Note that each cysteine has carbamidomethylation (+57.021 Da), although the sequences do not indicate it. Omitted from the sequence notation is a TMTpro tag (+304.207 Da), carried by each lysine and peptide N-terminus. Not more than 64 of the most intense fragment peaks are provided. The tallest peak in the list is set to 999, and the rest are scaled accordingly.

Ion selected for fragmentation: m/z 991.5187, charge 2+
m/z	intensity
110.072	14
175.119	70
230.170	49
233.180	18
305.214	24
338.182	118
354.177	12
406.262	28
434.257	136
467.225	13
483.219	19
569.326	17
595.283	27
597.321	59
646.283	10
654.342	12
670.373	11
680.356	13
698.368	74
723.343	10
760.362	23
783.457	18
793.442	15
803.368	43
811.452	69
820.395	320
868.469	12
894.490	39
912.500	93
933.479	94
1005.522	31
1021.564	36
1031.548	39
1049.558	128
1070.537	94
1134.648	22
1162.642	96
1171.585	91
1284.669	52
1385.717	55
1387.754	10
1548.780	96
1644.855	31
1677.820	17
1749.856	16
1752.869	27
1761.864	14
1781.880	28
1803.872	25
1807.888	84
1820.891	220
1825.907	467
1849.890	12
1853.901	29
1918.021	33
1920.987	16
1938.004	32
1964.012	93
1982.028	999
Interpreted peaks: y(1) 175.12 | y(2) 338.18 | y(3) 467.23 | y(5) 595.28 | y(6) 723.34 | y(7) 820.40 | y(8) 933.48 | y(9) 1070.54 | y(10) 1171.59 | y(11) 1284.67 | y(12) 1385.72 | y(13) 1548.78 | b(1) 434.26 | b(2) 597.32 | b(3) 698.37 | b(4) 811.45 | b(5) 912.50 | b(6) 1049.56 | b(7) 1162.64 | b(9) 1387.75 | b(12) 1644.86 | y(7)-NH3 803.37 | b(3)-H2O 680.36 | b(4)-H2O 793.44 | b(5)-H2O 894.49 | b(6)-H2O 1031.55 | a(1) 406.26 | a(2) 569.33 | a(3) 670.37 | a(4) 783.46 | a(6) 1021.56 | a(7) 1134.65 | prec 1982.03 | internal-PQGA 354.18 | internal-PQGAE 483.22 | internal-PQGAEY 646.28 | immonium H 110.07 | intact tag 305.21
Proposed peptide: EYTLTHLPQGAEYR
Match probability: 0.99
Mods: only the fixed ones
Theoretical neutral mass: 1981.0230 Da
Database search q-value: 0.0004
From protein: Titin (TTN, A0A9F5I8Y1)
Species: Python bivittatus
Residues the ladder does not order: G10-A11

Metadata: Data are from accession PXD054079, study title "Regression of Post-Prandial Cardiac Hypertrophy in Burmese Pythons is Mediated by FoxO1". Sample species: Python bivittatus. Experimental condition: material: heart ventricle tissue; mixed: pooled feeding timepoints (TMT multiplex). Proteolytic enzyme: trypsin. Instrument = Q Exactive HF-X. The peak lists were processed by MaxQuant, which moves fragments of known charge to their 1+ m/z.